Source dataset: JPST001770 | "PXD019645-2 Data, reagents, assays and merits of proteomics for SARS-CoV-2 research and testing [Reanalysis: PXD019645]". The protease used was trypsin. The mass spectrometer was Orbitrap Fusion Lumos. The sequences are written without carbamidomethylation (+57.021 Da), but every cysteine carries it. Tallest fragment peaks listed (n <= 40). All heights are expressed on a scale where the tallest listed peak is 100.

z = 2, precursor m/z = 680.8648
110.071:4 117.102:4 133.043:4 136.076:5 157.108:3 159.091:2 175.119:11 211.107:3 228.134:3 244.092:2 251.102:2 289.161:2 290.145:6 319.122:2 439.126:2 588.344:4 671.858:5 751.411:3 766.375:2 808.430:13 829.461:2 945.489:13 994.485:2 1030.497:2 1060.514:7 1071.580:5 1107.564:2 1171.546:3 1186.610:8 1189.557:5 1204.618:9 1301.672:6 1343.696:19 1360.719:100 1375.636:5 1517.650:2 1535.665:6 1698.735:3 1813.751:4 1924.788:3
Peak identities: y1-18 at 157.108 | y1 at 175.119 | y2 at 290.145 | precursor-18^2 at 671.858 | y6 at 766.375 | b7 at 829.461 | y8 at 994.485 | b9 at 1071.580 | y9 at 1107.564 | b10 at 1186.610 | y10 at 1204.618 | precursor at 1360.719
Candidate peptides:
#1 RPIVEFSLEDR 0.99
Mods: none; Formula: C60H97N17O19; Calculated mass: 1359.7147 Da; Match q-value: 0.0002; Observed mass: 1359.715 Da
Likely interfering peptide: VQDYCWEDHGYSLVNR (3+), giving b2 at 228.134 | y2 at 289.161 | y5 at 588.344 | y6 at 751.411 | y7 at 808.430 | y8 at 945.489 | y9 at 1060.514 | y10 at 1189.557 | y11 at 1375.636 | y12 at 1535.665 | y13 at 1698.735 | y14 at 1813.751